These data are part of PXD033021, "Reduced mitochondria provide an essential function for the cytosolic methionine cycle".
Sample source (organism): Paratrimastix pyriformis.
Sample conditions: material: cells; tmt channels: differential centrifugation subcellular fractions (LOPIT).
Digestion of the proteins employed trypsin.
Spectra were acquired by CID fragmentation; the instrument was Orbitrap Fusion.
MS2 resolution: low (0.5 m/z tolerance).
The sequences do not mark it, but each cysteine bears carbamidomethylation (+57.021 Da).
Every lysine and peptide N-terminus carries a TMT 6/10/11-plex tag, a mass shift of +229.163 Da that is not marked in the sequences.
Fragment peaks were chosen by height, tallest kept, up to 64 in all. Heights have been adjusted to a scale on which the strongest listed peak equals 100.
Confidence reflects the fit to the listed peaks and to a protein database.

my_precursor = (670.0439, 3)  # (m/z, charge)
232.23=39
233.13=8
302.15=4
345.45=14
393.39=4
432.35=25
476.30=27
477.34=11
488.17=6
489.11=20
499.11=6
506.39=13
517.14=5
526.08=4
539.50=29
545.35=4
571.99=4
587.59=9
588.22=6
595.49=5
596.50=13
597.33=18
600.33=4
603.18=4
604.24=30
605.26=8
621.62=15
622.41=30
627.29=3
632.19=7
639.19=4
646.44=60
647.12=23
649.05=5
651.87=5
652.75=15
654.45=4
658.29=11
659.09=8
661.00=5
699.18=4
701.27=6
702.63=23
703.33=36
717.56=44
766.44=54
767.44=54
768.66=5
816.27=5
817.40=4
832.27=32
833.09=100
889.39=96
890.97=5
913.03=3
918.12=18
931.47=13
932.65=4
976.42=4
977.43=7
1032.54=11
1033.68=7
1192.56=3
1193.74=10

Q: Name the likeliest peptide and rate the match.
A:
1. YLPYPITDVLQMIGR, probability 0.99

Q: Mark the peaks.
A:
232.23: y2
345.45: y3
393.39: b1
432.35: b5^2
476.30: y4
477.34: y4 M+1
489.11: b6^2
506.39: b2
517.14: y9^2
539.50: b7^2
604.24: y5
605.26: y5 M+1
646.44: b9^2
703.33: y12^2 or b10^2
717.56: y6
766.44: b4
832.27: b12^2
889.39: b13^2
931.47: y8
932.65: y8 M+1
1032.54: y9
1033.68: y9 M+1
1192.56: b8